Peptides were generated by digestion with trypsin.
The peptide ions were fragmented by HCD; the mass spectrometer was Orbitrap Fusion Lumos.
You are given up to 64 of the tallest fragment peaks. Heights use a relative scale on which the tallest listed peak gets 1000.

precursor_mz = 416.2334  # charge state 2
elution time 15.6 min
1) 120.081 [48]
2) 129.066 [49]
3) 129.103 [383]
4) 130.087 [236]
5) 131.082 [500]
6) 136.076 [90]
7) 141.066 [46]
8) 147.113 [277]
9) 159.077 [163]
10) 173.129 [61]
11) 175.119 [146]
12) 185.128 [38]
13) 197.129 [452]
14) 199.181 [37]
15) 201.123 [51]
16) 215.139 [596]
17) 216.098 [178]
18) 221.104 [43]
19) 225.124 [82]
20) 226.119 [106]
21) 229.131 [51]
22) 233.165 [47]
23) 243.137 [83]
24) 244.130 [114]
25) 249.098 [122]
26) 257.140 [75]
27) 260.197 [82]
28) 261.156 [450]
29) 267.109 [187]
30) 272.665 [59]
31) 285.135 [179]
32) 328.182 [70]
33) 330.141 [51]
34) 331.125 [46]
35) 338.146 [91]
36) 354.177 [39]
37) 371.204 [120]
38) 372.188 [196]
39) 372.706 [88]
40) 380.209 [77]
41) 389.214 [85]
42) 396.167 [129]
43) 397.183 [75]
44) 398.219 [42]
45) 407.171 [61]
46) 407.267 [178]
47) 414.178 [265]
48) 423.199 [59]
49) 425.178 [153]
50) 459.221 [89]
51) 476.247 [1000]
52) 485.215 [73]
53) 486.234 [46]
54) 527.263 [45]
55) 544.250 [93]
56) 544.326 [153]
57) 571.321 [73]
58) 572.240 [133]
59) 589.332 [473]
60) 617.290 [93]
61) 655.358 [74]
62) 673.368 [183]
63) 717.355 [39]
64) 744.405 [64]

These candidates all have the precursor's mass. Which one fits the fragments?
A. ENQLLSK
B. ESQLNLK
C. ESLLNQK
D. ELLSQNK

Option D, ELLSQNK. Number of matched b and y ions: 1 for A, 2 for B, 2 for C and 6 for D.

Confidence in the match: confident
Assigned peaks: 129.103 (y1-H2O) | 130.087 (y1-NH3) | 147.113 (y1) | 215.139 (a2) | 225.124 (b2-H2O) | 243.137 (b2) | 244.130 (y2-NH3) | 261.156 (y2) | 330.141 (internal SQN) | 371.204 (y3-H2O) | 372.188 (y3-NH3) | 389.214 (y3) | 459.221 (y4-NH3) | 476.247 (y4) | 571.321 (y5-H2O) | 589.332 (y5)